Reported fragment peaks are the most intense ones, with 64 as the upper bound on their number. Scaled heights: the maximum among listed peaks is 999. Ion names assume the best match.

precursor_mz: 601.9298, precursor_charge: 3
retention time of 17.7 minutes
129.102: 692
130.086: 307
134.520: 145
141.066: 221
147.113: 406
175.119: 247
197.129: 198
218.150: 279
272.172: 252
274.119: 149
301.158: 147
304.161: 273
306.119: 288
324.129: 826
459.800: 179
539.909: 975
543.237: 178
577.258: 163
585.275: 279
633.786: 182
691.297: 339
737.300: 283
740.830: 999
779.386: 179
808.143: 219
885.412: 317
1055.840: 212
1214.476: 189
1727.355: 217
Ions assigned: 740.830 = y12++, 539.909 = y13+++, 324.129 = b3, 129.102 = y1-H2O, 147.113 = y1, 691.297 = y11++, 130.086 = y1-NH3, 306.119 = b3-H2O, 218.150 = y2, 633.786 = y10++, 543.237 = b9++
Interpretation: GEHVDRDEFEEENAK - 90%
Precursor error: -1.8 ppm
Intensity explained: 59%
Backbone bonds with an ion: 7 of 14
Measured neutral mass: 1802.768 Da
Order taken from the database: G1-E2, R6-F9, E10-N13

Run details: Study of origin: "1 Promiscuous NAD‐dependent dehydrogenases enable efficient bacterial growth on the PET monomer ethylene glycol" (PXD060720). The specimen is from Paracoccus denitrificans SD1. The enzyme used for digestion was trypsin. Acquisition details: instrument Orbitrap Exploris 480, fragmentation HCD.